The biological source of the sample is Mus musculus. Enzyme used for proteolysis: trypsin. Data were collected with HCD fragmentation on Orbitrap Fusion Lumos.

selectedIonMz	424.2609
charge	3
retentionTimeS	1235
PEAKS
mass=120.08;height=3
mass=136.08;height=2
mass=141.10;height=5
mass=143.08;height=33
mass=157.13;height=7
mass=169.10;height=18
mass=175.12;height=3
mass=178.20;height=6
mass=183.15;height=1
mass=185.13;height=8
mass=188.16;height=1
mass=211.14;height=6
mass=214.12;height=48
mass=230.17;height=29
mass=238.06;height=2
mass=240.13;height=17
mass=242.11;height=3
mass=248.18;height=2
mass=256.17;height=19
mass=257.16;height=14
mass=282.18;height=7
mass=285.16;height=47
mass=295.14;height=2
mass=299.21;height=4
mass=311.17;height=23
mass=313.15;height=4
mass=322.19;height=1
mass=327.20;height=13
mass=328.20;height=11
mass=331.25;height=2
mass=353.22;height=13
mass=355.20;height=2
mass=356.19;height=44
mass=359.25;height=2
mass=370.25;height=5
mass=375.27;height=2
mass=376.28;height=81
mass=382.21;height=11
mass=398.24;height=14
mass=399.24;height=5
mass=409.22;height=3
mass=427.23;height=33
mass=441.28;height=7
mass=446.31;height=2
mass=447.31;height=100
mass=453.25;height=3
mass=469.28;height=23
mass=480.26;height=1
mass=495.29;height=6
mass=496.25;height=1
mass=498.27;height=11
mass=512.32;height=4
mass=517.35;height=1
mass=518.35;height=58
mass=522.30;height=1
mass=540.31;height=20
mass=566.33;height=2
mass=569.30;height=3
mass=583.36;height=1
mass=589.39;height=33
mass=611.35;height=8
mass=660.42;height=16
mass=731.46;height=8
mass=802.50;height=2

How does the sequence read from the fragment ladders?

Given a precursor m/z of 424.2609 and a charge of 3+, the neutral mass equals 1269.761 Da.

From the C-terminus, the y series, with water plus one proton (19.018) as its origin:
y1 376.28: +357.26 = K(+229.16)
y2 447.31: +71.03 = A
y3 518.35: +71.04 = A
y4 589.39: +71.04 = A
y5 660.42: +71.03 = A
y6 731.46: +71.04 = A
y7 802.50: +71.04 = A
Going from the last y ion to the whole peptide (MH+): 468.27 = a gap (residues unknown)

In the b series, reading runs from the N-terminus and begins at a proton (1.007):
b2 143.08: +142.07 = tentatively A + A
b3 256.17: +113.09 = L/I
b4 327.20: +71.03 = A
b5 398.24: +71.04 = A
b6 469.28: +71.04 = A
b7 540.31: +71.03 = A
b8 611.35: +71.04 = A

That gives [gap 142.07]LAAAAAAAAAK[TMT6plex]; these steps do not settle the rest. Each L may be isoleucine.

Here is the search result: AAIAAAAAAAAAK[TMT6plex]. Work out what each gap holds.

142.07 = AA (calculated 142.074)
Peptide mass: 1269.761 Da (calculated).

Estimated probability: 99%
Annotated peaks: 143.08 [b2], 157.13 [int. AI-CO], 185.13 [int. AI], 214.12 [int. AAA], 230.17 [cleaved tag], 256.17 [b3], 285.16 [int. AAAA], 299.21 [a4], 327.20 [b4], 359.25 [y1-NH3], 370.25 [a5], 376.28 [y1], 398.24 [b5], 441.28 [a6], 447.31 [y2], 469.28 [b6], 512.32 [a7], 518.35 [y3], 522.30 [b7-H2O], 540.31 [b7], 583.36 [a8], 589.39 [y4], 611.35 [b8], 660.42 [y5], 731.46 [y6], 802.50 [y7]